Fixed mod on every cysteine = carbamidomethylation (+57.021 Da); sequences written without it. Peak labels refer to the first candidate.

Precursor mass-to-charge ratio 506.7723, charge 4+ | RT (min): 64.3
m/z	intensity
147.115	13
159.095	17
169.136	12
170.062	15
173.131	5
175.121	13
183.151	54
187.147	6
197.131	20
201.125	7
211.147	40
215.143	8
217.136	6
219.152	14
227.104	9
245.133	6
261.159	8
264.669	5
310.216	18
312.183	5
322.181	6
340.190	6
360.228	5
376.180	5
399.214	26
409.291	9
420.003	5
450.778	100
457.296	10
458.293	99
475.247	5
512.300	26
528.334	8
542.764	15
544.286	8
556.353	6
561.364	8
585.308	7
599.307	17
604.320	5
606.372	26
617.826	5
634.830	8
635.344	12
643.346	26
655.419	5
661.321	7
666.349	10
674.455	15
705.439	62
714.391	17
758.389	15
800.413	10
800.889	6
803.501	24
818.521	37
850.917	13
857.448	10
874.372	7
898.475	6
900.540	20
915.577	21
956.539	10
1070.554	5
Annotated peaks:
175.121 y1 +R
312.183 y2 +H
399.214 y3 +S
512.300 y4 +L
643.346 y5 +M
1070.554 y9
850.917 y15++
211.147 b2 +LP
599.307 b11++
183.151 a2
Peptide: LPLTGSTFHDQIAMLSHR, probability 99%
Formula: C89H142N26O26S
Mass error: +14.4 ppm
Intensity explained: 22%
Bonds covered: 9 of 17
Source protein: Double-stranded RNA-specific adenosine deaminase (ADAR, P55265)
Precursor neutral mass: 2023.060 Da
Stretches of unproven order: L1-P2, T4-H9, D10-Q11, I12-A13

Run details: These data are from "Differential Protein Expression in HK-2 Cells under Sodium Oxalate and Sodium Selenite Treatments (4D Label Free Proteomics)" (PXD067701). Organism: Homo sapiens. Conditions of this sample: strain: HK-2; material: cells. Protease for the digest: trypsin. MS instrument: Q Exactive | fragmentation: HCD.